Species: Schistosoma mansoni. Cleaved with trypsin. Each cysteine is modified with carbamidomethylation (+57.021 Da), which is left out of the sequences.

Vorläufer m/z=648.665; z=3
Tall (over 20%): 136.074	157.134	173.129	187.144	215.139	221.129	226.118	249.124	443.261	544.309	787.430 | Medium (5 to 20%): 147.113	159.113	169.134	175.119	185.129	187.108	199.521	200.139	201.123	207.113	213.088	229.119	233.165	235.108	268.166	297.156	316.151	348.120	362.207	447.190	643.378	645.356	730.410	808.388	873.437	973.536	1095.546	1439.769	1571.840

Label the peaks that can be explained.
136.074 immonium Y | 147.113 y1 | 159.113 internal SV-CO | 187.108 internal SV | 200.139 y2-H2O | 201.123 y2-NH3 | 221.129 a2 | 226.118 internal PQ | 249.124 b2 | 297.156 internal PQA | 316.151 internal TVD | 362.207 b3 | 443.261 y4 | 447.190 internal MTVD | 544.309 y5 | 643.378 y6 | 730.410 y7 | 787.430 y8 | 808.388 b7 | 973.536 y10

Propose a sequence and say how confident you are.
TFIMTVDYSVGSVTPQAK (confidence 99%)

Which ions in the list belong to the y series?
y1, y4, y5, y6, y7, y8 and y10.

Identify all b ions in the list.
b2, b3 and b7.

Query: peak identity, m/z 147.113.
That's y1 at m/z 147.113, in other words the last residue (K), charge 1+.

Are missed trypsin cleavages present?
No missed sites.